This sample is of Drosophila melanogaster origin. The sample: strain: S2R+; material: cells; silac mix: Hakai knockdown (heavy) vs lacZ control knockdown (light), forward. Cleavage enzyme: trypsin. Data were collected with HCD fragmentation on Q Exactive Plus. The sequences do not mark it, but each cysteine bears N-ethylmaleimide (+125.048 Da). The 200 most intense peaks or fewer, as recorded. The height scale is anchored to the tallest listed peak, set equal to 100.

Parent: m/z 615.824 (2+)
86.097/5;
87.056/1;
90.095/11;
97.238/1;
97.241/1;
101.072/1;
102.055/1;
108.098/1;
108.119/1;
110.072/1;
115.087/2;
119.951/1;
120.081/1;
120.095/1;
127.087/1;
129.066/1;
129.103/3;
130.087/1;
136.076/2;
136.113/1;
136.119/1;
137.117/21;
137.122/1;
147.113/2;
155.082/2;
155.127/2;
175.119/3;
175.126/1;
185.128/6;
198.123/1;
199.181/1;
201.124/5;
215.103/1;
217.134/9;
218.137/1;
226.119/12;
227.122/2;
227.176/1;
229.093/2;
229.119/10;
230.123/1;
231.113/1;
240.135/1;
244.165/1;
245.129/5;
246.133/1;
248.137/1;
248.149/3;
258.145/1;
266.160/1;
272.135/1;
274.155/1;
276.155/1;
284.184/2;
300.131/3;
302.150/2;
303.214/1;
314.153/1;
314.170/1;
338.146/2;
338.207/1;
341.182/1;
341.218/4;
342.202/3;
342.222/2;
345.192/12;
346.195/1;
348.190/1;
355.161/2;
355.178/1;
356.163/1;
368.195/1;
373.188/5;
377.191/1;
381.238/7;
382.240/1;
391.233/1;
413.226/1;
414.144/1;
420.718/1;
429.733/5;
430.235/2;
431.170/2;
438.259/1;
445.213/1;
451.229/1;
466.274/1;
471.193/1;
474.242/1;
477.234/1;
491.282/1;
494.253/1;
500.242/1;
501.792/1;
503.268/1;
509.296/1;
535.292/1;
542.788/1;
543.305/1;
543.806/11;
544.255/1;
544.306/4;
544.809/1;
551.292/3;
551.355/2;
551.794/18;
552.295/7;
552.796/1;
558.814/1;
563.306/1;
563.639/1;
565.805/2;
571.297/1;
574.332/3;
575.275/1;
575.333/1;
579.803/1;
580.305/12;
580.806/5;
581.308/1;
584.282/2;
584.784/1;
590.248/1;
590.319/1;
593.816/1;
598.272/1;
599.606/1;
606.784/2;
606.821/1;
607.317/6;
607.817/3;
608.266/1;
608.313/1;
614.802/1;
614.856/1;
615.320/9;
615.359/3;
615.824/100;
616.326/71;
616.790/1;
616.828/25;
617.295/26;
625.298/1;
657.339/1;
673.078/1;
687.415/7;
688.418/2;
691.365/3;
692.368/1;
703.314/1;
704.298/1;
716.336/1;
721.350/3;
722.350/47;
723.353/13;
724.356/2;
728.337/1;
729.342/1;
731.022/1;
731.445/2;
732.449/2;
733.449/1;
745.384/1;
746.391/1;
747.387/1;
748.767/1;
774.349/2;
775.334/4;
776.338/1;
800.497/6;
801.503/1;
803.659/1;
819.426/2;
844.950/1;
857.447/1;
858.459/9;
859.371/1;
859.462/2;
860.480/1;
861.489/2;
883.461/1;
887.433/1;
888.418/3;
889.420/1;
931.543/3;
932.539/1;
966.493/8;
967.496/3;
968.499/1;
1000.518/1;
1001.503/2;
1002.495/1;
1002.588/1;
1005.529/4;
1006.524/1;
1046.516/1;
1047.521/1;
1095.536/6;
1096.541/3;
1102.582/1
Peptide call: AGPFK[Label:13C(6)15N(2)]PNYYR[Label:13C(6)15N(4)]
Certainty: very strong, 99%
Molecular formula: C46[13C]12H81N9[15N]6O14; Calculated monoisotopic mass: 1229.6312 Da; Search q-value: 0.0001; Species: Drosophila melanogaster; Observed mass: 1229.633 Da
Peak identities: prec++ = 615.824 | prec++ isotope = 616.326 | y5 = 722.350 | prec++ 2nd isotope = 616.828 | y8++ = 551.794 | y5 isotope = 723.353 | a4 = 345.192 | y9++ = 580.305 | b3 = 226.119 | y6 = 858.459 | int. PFK[Label:13C(6)15N(2)] = 381.238 | y8++ isotope = 552.295 | y1 = 185.128 | y9++ isotope = 580.806 | y6++ = 429.733 | b4 = 373.188 | y7 = 1005.529 | int. GPF = 302.150 | y6 isotope = 859.462 | y6++ isotope = 430.235 | imm(Y) = 136.076 | y5 2nd isotope = 724.356 | b3 isotope = 227.122 | a4 isotope = 346.195 | prec-H2O++ = 606.821 | y7 isotope = 1006.524 | imm(F) = 120.081 | y7++ = 503.268 | b5 = 509.296 | y9++ 2nd isotope = 581.308 | b2 = 129.066 | imm(N) = 87.056 | y4 = 625.298 | a2 = 101.072 | int. PFK[Label:13C(6)15N(2)] isotope = 382.240 | int. GPFK[Label:13C(6)15N(2)] = 438.259 | b9 = 1046.516 | b4-H2O = 355.178 | y8 = 1102.582 | y8++ 2nd isotope = 552.796 | b9 isotope = 1047.521 | b8 = 883.461 | y2 = 348.190 | y4-NH3 = 608.266 | b5-H2O = 491.282 | a3 = 198.123